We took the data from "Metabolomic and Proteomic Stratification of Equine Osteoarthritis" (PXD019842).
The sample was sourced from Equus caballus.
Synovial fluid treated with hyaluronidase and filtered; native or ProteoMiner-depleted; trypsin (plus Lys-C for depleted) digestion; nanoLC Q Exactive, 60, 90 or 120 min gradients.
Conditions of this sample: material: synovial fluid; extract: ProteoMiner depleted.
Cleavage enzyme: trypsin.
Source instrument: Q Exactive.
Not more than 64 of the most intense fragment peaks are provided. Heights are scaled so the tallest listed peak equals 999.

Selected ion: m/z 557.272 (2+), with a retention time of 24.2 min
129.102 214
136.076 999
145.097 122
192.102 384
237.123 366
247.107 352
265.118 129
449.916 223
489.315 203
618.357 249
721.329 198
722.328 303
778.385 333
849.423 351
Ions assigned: 489.32 is y4, 618.36 is y5, 778.39 is y6, 849.42 is y7, 265.12 is b2, 129.10 is y1-H2O, 247.11 is b2-H2O, 237.12 is a2, 136.08 is immonium Y
Likeliest peptide: YTAC[+57.0215]ESVRK (very high, 99%)
Mods: carbamidomethylation on C4
Elemental formula: C46H76N14O16S
Calculated monoisotopic mass: 1112.5284 Da
Explained intensity: 72%
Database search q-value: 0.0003
From protein: Prothrombin (F2, F7BFJ1)
Organism: Equus caballus
Measured neutral mass: 1112.529 Da
Residues whose order the peaks leave open: Y1-T2, S6-K9